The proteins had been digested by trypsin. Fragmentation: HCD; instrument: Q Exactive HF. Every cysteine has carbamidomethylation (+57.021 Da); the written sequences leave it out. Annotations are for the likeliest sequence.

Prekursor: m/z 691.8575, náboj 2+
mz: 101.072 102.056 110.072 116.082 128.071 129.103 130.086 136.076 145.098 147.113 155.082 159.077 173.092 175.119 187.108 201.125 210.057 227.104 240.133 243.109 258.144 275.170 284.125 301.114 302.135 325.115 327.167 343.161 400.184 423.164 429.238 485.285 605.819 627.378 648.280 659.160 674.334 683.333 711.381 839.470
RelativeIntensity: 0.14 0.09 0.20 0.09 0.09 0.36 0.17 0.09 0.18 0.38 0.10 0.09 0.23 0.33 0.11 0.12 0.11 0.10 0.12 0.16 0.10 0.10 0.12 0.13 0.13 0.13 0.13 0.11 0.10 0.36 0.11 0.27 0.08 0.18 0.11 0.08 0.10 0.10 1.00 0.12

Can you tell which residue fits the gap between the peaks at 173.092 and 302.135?
gap=129.043; residue=glutamate (E); residue mass=129.043

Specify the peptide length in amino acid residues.
The peptide has 12 residues.

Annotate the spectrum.
175.12 [y1], 485.29 [y4], 711.38 [y6], 839.47 [y7], 605.82 [y10(2+)], 173.09 [b2], 302.14 [b3], 155.08 [b2-18], 284.13 [b3-18], 145.10 [a2], 683.33 [precursor-17(2+)], 101.07 [imm. Q], 102.06 [imm. E]

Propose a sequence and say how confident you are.
TAENQKPEPNVR
Confidence in the match: very strong
Other candidates: none found